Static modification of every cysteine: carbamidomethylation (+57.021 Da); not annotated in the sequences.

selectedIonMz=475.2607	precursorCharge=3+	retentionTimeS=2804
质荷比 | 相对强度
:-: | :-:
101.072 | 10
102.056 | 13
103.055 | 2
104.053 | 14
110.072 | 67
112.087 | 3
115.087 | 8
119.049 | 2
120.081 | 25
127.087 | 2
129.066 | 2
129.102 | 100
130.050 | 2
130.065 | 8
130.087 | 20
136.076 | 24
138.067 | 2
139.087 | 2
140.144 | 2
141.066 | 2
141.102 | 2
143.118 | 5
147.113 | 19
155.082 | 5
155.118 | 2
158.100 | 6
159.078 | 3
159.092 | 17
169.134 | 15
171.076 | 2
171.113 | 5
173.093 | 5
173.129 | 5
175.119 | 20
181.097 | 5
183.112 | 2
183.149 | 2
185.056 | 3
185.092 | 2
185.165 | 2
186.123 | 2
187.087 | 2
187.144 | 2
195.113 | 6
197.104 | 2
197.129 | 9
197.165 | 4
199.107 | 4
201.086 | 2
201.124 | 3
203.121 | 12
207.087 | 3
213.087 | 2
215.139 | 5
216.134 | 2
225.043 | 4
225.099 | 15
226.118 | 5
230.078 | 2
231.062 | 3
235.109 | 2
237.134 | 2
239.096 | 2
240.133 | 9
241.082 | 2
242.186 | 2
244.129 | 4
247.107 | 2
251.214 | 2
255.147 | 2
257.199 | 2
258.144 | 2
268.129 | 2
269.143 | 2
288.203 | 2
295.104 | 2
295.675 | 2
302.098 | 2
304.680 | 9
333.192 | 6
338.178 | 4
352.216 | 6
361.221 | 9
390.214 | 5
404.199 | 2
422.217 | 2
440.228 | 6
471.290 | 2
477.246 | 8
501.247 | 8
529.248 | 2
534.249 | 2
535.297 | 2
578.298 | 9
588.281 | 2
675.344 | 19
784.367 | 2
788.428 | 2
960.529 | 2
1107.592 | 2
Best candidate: HSSKPVLPTSGWK (prob. 0.99)
Mods: none | Calculated monoisotopic mass: 1422.7619 Da | Matched intensity: 46% | From protein: Myotubularin-related protein 12 (MTMR12, Q9C0I1) | Protein positions: 714-726 | Taxon: Homo sapiens | Observed mass: 1422.760 Da | Stretches of unproven order: H1-S2, S3-K4
Assigned peaks: 147.113 = y1, 333.192 = y2, 390.214 = y3, 477.246 = y4, 578.298 = y5, 675.344 = y6, 338.178 = y6^2, 788.428 = y7, 225.099 = b2, 440.228 = b4, 269.143 = b5^2, 129.102 = y1-H2O, 130.087 = y1-NH3, 207.087 = b2-H2O, 422.217 = b4-H2O, 197.104 = a2, 110.072 = imm(H), 159.092 = imm(W)

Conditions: The origin of the sample is Homo sapiens. Experimental condition: material: peripheral blood mononuclear cells; treatment: inflammatory stimulation; extract: cytoplasmic protein fraction; method: Q Exactive, shotgun LC-MS/MS. The proteins underwent trypsin digestion. Peptides were fragmented with HCD.